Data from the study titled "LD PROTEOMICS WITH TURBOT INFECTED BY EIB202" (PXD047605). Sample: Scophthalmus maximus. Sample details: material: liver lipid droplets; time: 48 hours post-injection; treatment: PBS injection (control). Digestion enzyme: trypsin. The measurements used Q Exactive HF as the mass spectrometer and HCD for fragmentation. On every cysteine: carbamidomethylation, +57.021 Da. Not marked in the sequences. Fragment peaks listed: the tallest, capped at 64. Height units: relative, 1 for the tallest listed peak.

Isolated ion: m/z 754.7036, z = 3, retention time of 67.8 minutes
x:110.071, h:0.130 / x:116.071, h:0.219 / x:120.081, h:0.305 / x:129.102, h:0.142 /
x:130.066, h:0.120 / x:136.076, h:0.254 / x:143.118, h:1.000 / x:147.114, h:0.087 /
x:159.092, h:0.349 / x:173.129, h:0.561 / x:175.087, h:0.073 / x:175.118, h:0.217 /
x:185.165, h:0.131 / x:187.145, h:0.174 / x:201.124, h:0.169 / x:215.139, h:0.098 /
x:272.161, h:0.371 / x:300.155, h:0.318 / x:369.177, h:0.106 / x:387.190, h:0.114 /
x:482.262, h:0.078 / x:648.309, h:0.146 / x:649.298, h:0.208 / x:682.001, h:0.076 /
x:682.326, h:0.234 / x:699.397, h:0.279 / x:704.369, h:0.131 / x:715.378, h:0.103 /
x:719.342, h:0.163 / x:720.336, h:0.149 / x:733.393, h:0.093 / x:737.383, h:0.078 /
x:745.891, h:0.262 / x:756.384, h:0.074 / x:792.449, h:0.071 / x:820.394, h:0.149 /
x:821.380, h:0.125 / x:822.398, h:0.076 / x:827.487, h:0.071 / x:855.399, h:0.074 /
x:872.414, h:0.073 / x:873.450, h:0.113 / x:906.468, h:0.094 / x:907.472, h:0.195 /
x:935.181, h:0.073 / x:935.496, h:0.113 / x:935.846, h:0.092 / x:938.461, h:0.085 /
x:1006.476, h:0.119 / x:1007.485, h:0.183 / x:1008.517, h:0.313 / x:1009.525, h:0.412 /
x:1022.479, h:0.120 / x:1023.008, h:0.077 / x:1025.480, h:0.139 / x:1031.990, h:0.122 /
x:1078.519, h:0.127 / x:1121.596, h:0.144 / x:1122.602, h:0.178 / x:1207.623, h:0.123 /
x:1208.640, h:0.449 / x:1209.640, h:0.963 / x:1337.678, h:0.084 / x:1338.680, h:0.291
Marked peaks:
175.118	y1
648.309	y6
719.342	y7
820.394	y8
1006.476	y9
872.414	b8
159.092	W immonium
Best match: VNDELETAVTLAWTAGSNNTR (0.90)
Calculated mass: 2261.0924 Da | Precursor error: -1.5 ppm | Intensity explained: 10% | Cleavages seen: 6 of 20 | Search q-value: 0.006 | Precursor neutral mass: 2261.089 Da | Order not shown by the fragments: V1-A8, V9-A12, G16-T20